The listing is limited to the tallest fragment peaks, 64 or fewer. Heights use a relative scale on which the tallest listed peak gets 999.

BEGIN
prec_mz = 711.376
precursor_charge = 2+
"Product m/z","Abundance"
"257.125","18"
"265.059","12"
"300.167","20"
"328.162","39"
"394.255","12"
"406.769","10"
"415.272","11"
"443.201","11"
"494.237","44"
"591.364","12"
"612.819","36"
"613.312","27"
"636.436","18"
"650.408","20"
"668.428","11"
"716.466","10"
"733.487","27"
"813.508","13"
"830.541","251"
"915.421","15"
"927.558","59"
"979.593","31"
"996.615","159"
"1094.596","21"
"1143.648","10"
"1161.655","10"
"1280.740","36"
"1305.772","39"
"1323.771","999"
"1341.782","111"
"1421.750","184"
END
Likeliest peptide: AAGGAPS(+79.97)PPPPVR(+6.02)R(+6.02) (99%)
Calculated mass: 1420.7379 Da
Cleavages seen: 5 of 13
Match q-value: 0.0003
From protein: TBC1 domain family member 10B (TBC1D10B, Q4KMP7)
Protein's organism: Homo sapiens
Residues the ladder does not order: A1-G4, P6-S7, P10-R14
Peak assignments: b(4) = 257.125 | a(5) = 300.167 | b(5) = 328.162 | b(7)-H3PO4 = 494.237 | y(5) = 636.436 | PPPPVR(+6.02) internal = 650.408 | y(6)-NH3 = 716.466 | y(6) = 733.487 | y(7)-NH3 = 813.508 | y(7) = 830.541 | y(9)-H3PO4 = 996.615 | y(9) = 1094.596 | b(13)-H3PO4 = 1143.648 | precursor = 1421.750

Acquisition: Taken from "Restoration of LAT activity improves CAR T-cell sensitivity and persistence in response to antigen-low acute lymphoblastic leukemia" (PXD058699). The sample was sourced from Homo sapiens. Protease for the digest: trypsin. MS instrument: Q Exactive HF-X. Where isotope peaks gave a fragment's charge, it was converted to its singly charged m/z.